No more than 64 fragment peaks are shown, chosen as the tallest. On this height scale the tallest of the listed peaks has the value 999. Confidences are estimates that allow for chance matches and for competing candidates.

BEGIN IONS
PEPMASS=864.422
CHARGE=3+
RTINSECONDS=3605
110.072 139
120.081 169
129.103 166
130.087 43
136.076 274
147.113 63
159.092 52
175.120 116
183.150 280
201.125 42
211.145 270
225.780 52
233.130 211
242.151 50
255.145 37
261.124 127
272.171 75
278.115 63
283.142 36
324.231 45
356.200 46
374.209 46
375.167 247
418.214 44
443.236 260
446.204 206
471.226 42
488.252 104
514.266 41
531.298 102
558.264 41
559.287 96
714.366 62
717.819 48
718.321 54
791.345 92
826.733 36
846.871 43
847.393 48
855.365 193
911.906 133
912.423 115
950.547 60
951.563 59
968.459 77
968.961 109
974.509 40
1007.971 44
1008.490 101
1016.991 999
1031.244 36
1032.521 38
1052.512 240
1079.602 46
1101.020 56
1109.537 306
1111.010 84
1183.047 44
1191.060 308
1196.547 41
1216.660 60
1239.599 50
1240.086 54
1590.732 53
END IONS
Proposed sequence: LPYNAPLIQFSSWMGGDRDGNPR, toss-up; alternatively IPYNAPLIQFSSWMGGDRDGNPR, toss-up
Measured neutral mass: 2590.244 Da
Ion assignments, assuming the first: 120.081 imm. F; 136.076 imm. Y; 159.092 imm. W; 175.120 y1; 183.150 a2; 211.145 b2; 233.130 int PY-CO; 242.151 int IQ; 255.145 y2-NH3; 261.124 int PY; 272.171 y2; 278.115 int YN; 283.142 int NAP; 324.231 int PLI; 356.200 b3-H2O; 374.209 b3; 375.167 int PYN; 443.236 y4; 446.204 int PYNA; 471.226 b4-NH3; 488.252 b4; 531.298 a5; 558.264 y5; 559.287 b5; 714.366 y6; 717.819 y13^2; 718.321 y13^2 iso1; 791.345 y14^2; 826.733 y22^3; 846.871 y15-NH3^2; 855.365 y15^2; 911.906 y16^2; 968.459 y17^2; 968.961 y17^2 iso1; 1007.971 y18-H2O^2; 1008.490 b18-H2O^2; 1016.991 y18^2; 1052.512 y19^2; 1101.020 y20-NH3^2; 1109.537 y20^2; 1191.060 y21^2; 1239.599 y22^2

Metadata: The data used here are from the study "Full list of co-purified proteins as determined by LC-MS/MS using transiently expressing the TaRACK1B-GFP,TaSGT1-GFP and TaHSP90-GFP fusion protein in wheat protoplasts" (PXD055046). Species of origin: Triticum aestivum. Protoplasts harvested 16 h after transfection, lysed, immunoprecipitated on beads, glycine elution; SDS lysis, overnight trypsin digestion, C18 desalting; nanoLC (Easy nLC) Q Exactive LC-MS/MS, data-dependent acquisition. Recorded for this sample: material: protoplasts; genotype: transient expression of TaSGT1-GFP; treatment: bait TaSGT1-GFP; time: 16 h after transfection; extract: immunoprecipitation eluate. Peptides were produced with trypsin as the protease. Frag. method: HCD.